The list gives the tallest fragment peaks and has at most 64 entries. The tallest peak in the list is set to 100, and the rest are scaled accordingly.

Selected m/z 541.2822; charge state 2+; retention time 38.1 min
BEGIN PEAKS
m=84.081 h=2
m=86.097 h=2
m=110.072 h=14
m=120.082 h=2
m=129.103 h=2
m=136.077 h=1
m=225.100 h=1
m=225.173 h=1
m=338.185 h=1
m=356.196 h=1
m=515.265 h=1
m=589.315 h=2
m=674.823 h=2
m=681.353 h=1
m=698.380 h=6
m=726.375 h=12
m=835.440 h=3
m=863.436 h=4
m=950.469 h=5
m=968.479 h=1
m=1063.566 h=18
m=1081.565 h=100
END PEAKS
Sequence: RIFDGHHSI
Est. probability: 99%
Other contenders: none
Molecular formula: C48H72N16O13; Calculated mass: 1080.5465 Da; Error: +3.1 ppm; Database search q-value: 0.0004; Protein: FRAS1-related extracellular matrix protein 1 (FREM1, Q5H8C1); Protein positions: 498-506; Species: Homo sapiens; Measured neutral mass: 1080.550 Da; Order not shown by the fragments: R1-G5
What each peak is:
BEGIN PEAKS
m=84.081 h=2 unassigned
m=86.097 h=2 imm L/I
m=110.072 h=14 imm H
m=120.082 h=2 imm F
m=129.103 h=2 unassigned
m=136.077 h=1 unassigned
m=225.100 h=1 unassigned
m=225.173 h=1 unassigned
m=338.185 h=1 y3-H2O
m=356.196 h=1 y3
m=515.265 h=1 b4-NH3
m=589.315 h=2 b5
m=674.823 h=2 unassigned
m=681.353 h=1 unassigned
m=698.380 h=6 a6
m=726.375 h=12 b6
m=835.440 h=3 a7
m=863.436 h=4 b7
m=950.469 h=5 b8
m=968.479 h=1 unassigned
m=1063.566 h=18 unassigned
m=1081.565 h=100 prec
END PEAKS

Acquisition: The specimen is from Homo sapiens. The sample: run type: fraction series; strain: SK-N-MC expressing HLA-A*02:01; material: cells; health: Ewing sarcoma; treatment: untreated; extract: HLA class I peptides (bb7.2 immunoprecipitation); fraction: 6. Which protease was used? None; the peptides were measured undigested. Instrument used: Orbitrap Fusion.